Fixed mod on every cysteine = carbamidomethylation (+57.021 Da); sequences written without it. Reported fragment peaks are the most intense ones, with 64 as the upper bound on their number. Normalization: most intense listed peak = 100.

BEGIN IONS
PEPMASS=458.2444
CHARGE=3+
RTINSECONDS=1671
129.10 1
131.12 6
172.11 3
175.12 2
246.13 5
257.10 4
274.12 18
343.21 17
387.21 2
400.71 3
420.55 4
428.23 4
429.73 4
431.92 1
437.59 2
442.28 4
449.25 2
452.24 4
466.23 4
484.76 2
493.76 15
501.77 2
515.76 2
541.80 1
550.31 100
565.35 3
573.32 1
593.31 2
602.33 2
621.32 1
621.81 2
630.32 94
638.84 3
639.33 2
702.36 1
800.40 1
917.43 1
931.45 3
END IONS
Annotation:
175.12 y1
343.21 y3
172.11 y3 2+
442.28 y4
573.32 y5
702.36 y6
429.73 y7 2+
493.76 y8 2+
550.31 y9 2+
630.32 y10 2+
420.55 y10 3+
274.12 b2
387.21 b3
400.71 b6 2+
931.45 b7
466.23 b7 2+
515.76 b8 2+
484.76 y8-H2O 2+
541.80 y9-NH3 2+
621.32 y10-H2O 2+
621.81 y10-NH3 2+
246.13 a2
Sequence: ICIQREMVPAR 0.99
Calculated mass: 1371.7115 Da | Cleavages seen: 9 of 10 | Stretches of unproven order: P9-A10

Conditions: Sample conditions: run type: standard. The peptide ions were fragmented by HCD. Origin: chemical peptide synthesis.